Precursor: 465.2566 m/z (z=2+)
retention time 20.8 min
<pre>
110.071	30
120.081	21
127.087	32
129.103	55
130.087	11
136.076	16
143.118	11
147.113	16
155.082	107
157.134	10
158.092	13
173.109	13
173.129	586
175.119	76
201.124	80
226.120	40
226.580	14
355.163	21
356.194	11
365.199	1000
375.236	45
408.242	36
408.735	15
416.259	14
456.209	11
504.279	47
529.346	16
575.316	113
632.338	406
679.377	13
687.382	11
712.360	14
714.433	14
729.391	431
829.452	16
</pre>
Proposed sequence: SLPGAETVR - 99%
Error: +0.9 ppm; Share of listed intensity explained: 90%; Bond coverage: 6 of 8; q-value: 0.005; Organism: Arabidopsis thaliana; Neutral mass: 928.499 Da; Cleavage: one end was not made by the enzyme; Order taken from the database: S1-L2, T7-V8
Peak labels: 127.087 is internal-PG-CO | 155.082 is internal-PG | 158.092 is y1-NH3 | 173.129 is a2 | 175.119 is y1 | 201.124 is b2 | 226.120 is internal-PGA | 355.163 is internal-PGAE | 356.194 is y7-H2O 2+ | 365.199 is y7 2+ | 375.236 is y3 | 456.209 is internal-PGAET | 504.279 is y4 | 575.316 is y5 | 632.338 is y6 | 712.360 is y7-NH3 | 729.391 is y7

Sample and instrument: Sample: Arabidopsis thaliana. Sample details: strain: Col-0; genotype: wild type; treatment: 15N metabolic labelling. Digestion enzyme: trypsin. Spectra were recorded on Orbitrap Exploris 240 using HCD fragmentation.